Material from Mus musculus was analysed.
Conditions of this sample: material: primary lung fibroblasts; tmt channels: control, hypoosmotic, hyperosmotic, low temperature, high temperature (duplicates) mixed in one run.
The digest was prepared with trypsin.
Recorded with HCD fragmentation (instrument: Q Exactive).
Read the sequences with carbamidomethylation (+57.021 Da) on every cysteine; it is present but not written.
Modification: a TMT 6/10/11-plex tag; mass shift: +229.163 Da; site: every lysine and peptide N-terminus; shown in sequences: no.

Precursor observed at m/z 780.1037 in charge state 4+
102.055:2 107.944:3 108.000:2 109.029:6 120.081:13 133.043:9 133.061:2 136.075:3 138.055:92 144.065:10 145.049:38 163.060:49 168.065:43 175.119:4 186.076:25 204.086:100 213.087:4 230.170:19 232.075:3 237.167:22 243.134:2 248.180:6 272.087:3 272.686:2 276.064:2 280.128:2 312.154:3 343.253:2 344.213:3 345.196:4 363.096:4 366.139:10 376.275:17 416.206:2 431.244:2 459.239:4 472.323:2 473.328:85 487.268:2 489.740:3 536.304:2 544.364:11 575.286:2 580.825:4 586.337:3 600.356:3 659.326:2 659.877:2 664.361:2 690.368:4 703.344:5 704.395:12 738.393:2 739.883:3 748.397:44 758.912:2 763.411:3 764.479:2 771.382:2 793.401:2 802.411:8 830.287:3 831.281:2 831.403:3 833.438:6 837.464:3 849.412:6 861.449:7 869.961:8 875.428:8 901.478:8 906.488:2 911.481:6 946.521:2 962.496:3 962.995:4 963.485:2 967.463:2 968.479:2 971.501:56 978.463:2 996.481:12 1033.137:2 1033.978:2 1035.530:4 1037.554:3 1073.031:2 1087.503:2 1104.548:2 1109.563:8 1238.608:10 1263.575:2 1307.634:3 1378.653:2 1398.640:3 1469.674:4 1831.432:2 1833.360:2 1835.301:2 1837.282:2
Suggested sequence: NNSTFLECAPK + an N-glycan of composition HexNAc2Hex6 (+1378.476 Da) (site open) (confidence 90%)
Precursor neutral mass: 3116.386 Da
Peaks accounted for: 204.09: HexNAc, 138.06: HexNAc fragment, 473.33: y2, 971.50: Y1^2+, 168.07: HexNAc-2H2O, 186.08: HexNAc-H2O, 237.17: y2^2+, 230.17: intact tag, 376.28: y1, 120.08: immonium F, 704.40: y4, 544.36: y3, 366.14: HexHexNAc, 144.07: HexNAc fragment, 133.04: immonium C(cam), 869.96: Y0^2+, 833.44: y5, 1035.53: b7, 344.21: b1, 232.08: int. CA, 946.52: y6, 243.13: int. LE, 906.49: b6, 793.40: b5, 1073.03: Y2^2+, 272.69: y3^2+, 102.06: immonium E